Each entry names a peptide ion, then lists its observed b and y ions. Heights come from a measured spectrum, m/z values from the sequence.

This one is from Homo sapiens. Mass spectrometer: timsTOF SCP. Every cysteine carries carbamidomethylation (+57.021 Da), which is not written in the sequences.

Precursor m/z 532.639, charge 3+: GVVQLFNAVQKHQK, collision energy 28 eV
256.166 87 b(3)
275.171 65 y(2)
384.224 40 b(4)
384.230 83 y(6)^2
412.230 50 y(3)
476.770 60 y(8)^2
540.325 47 y(4)
550.304 64 y(9)^2
606.846 97 y(10)^2
661.372 38 b(12)^2
668.384 32 y(5)
670.875 100 y(11)^2
720.410 42 y(12)^2
758.420 18 b(7)
767.452 70 y(6)
838.489 19 y(7)
928.525 8 b(9)
952.532 35 y(8)
1099.601 57 y(9)
1212.685 8 y(10)

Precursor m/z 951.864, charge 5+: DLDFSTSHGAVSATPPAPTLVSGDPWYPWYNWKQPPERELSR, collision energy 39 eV
229.118 33 b(2)
344.145 41 b(3)
492.267 34 y(8)^2
504.278 100 y(4)
516.225 58 b(10)^2
565.759 25 b(11)^2
578.246 20 b(5)
660.379 21 y(5)
695.318 43 b(14)^2
792.370 53 b(16)^2
944.976 56 y(14)^2
993.503 72 y(15)^2
1216.600 53 y(18)^2
1217.543 19 b(12)
1389.628 41 b(14)

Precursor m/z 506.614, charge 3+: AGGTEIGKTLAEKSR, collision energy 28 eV
262.151 56 y(2)
287.135 62 b(4)
390.246 39 y(3)
416.178 28 b(5)
466.780 46 y(8)^2
495.291 55 y(9)^2
519.289 33 y(4)
529.262 25 b(6)
551.833 39 y(10)^2
590.326 100 y(5)
616.354 73 y(11)^2
666.878 10 y(12)^2
695.388 24 y(13)^2
703.410 25 y(6)
714.378 30 b(8)
723.899 87 y(14)^2
804.457 30 y(7)
815.426 11 b(9)
928.510 13 b(10)
989.574 22 y(9)
1102.658 25 y(10)
1256.684 5 b(13)

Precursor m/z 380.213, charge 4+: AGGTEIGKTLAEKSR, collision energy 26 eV
262.151 37 y(2)
295.666 44 y(5)^2
390.246 44 y(3)
402.732 26 y(7)^2
495.291 76 y(9)^2
519.289 58 y(4)
551.833 43 y(10)^2
590.326 100 y(5)
703.410 21 y(6)
804.457 32 y(7)
932.552 18 y(8)
989.574 25 y(9)

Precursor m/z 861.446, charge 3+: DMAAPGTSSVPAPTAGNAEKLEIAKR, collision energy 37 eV
247.075 87 b(2)
318.112 64 b(3)
389.149 48 b(4)
487.335 81 y(4)
749.423 100 y(14)^2
833.468 65 y(16)^2

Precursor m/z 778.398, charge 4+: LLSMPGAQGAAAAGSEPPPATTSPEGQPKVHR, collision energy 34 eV
227.175 52 b(2)
314.207 48 b(3)
318.701 43 y(5)^2
445.248 40 b(4)
524.288 69 y(9)^2
567.804 48 y(10)^2
636.394 38 y(5)
670.359 46 b(7)
752.897 72 y(14)^2
798.418 31 b(8)
801.423 100 y(15)^2
849.950 66 y(16)^2

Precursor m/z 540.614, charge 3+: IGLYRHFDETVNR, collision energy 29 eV
370.714 86 b(6)^2
388.230 57 y(3)
440.712 50 y(7)^2
489.278 64 y(4)
509.241 53 y(8)^2
587.292 100 y(9)^2
603.361 34 b(5)
618.321 58 y(5)
666.341 46 b(11)^2
668.823 68 y(10)^2
725.365 34 y(11)^2
733.348 9 y(6)
740.420 86 b(6)
753.876 92 y(12)^2
880.416 86 y(7)

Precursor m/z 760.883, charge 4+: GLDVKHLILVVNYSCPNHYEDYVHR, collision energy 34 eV
286.140 11 b(3)
312.178 32 y(2)
382.227 32 b(7)^2
385.208 20 b(4)
411.246 24 y(3)
438.769 38 b(8)^2
491.225 14 y(7)^2
495.311 100 b(9)^2
544.845 55 b(10)^2
574.310 11 y(4)
594.379 37 b(11)^2
650.362 20 b(6)
665.302 51 y(10)^2
689.337 11 y(5)
763.446 44 b(7)
788.833 11 y(12)^2
818.379 14 y(6)
870.365 29 y(13)^2
876.530 26 b(8)
927.387 30 y(14)^2
976.921 34 y(15)^2
981.442 32 y(7)
989.614 18 b(9)
1026.455 31 y(16)^2
1082.997 38 y(17)^2
1118.501 13 y(8)

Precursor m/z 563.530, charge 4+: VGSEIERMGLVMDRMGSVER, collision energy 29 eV
417.716 79 y(7)^2
486.256 79 b(5)
490.262 59 y(4)
540.750 100 y(9)^2
547.283 62 y(5)
590.284 92 y(10)^2
615.298 66 b(6)
740.857 75 y(13)^2
852.915 75 b(15)^2
974.476 30 b(18)^2

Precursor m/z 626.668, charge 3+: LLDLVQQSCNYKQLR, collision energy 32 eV
227.175 58 b(2)
342.202 100 b(3)
416.262 97 y(3)
455.286 26 b(4)
534.766 59 y(8)^2
544.357 67 y(4)
554.355 51 b(5)
598.796 42 y(9)^2
662.825 70 y(10)^2
707.420 42 y(5)
712.359 31 y(11)^2
731.872 52 b(12)^2
768.901 42 y(12)^2
821.463 51 y(6)
826.415 52 y(13)^2
882.957 49 y(14)^2
981.493 30 y(7)
1068.526 26 y(8)
1196.584 21 y(9)

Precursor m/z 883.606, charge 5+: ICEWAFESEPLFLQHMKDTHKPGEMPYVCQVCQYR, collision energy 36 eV
274.122 38 b(2)
313.639 41 y(4)^2
338.182 49 y(2)
363.174 100 y(5)^2
403.165 42 b(3)
427.203 68 y(6)^2
466.241 36 y(3)
507.218 51 y(7)^2
556.752 61 y(8)^2
589.244 73 b(4)
626.271 52 y(4)
660.281 64 b(5)
686.810 7 y(10)^2
725.340 48 y(5)
807.349 28 b(6)
853.398 44 y(6)
936.392 65 b(7)
1013.429 48 y(7)
1076.990 44 y(17)^2
1131.522 25 b(18)^2

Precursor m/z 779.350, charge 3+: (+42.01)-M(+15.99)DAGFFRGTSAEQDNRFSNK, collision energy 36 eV
305.080 93 b(2)
348.188 15 y(3)
376.117 33 b(3)
383.204 47 y(6)^2
433.139 18 b(4)
440.717 38 y(7)^2
442.192 48 b(7)^2
495.256 23 y(4)
504.746 31 y(8)^2
580.207 45 b(5)
604.786 24 y(10)^2
648.302 52 y(11)^2
651.357 36 y(5)
698.826 28 y(12)^2
765.400 6 y(6)
805.388 37 y(14)^2
878.922 24 y(15)^2
880.427 28 y(7)
952.456 27 y(16)^2
980.967 100 y(17)^2
1008.486 21 y(8)
1016.485 61 y(18)^2
1073.999 37 y(19)^2
1095.469 38 b(19)^2

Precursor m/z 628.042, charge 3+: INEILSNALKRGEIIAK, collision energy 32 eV
218.150 32 y(2)
228.134 57 b(2)
331.234 36 y(3)
357.177 81 b(3)
444.318 21 y(4)
470.261 58 b(4)
514.335 17 y(9)^2
573.361 16 y(5)
583.345 14 b(5)
606.875 43 y(11)^2
626.872 16 b(11)^2
630.382 15 y(6)
650.391 70 y(12)^2
655.383 18 b(12)^2
706.933 100 y(13)^2
763.475 59 y(14)^2
776.446 19 b(14)^2
786.483 9 y(7)
827.996 48 y(15)^2
832.988 25 b(15)^2
855.457 11 b(8)
868.507 17 b(16)^2
885.018 82 y(16)^2
914.578 14 y(8)
1027.662 10 y(9)
1098.699 6 y(10)
1212.742 9 y(11)
1299.774 13 y(12)